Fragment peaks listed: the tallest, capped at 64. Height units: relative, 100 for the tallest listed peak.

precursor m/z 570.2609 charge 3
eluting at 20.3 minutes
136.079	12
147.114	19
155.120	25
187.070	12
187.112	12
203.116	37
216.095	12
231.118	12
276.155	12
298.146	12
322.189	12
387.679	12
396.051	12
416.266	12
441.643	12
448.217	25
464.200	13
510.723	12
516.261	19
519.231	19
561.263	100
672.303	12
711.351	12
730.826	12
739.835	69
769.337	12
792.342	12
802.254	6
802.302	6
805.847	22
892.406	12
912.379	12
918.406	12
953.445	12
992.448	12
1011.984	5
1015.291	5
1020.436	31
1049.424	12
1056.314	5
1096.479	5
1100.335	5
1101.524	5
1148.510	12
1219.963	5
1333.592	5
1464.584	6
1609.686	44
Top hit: VMERPYDEQPGMEK
Confidence in the match: secure, 99%
Other candidates: n/a
PTMs: none; Theoretical neutral mass: 1707.7596 Da; Mass error: +0.7 ppm; Share of listed intensity explained: 49%; Bond coverage: 8 of 13; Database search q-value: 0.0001; Observed mass: 1707.761 Da
Peaks accounted for: 136.079 [Y immonium]; 147.114 [y1]; 231.118 [b2]; 276.155 [y2]; 510.723 [b8^2]; 516.261 [b4]; 561.263 [y5]; 672.303 [y6-NH3]; 730.826 [y12-H2O^2]; 739.835 [y12^2]; 992.448 [a8]; 1020.436 [b8]; 1096.479 [y9]; 1148.510 [b9]; 1609.686 [y13]

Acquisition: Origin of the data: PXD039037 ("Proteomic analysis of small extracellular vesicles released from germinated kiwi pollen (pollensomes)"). Species of origin: Actinidia chinensis. Extracellular vesicles (pollensomes) were isolated from the medium of kiwi pollen germinated in vitro and profiled by proteomics. The aim was to characterise the vesicle proteome and its markers such as ALIX homolog. The sample: material: extracellular vesicles from pollen; treatment: germinated pollen; medium: germination medium (10% sucrose, boric acid, calcium nitrate). Digest: trypsin. Acquisition instrument: TripleTOF 6600.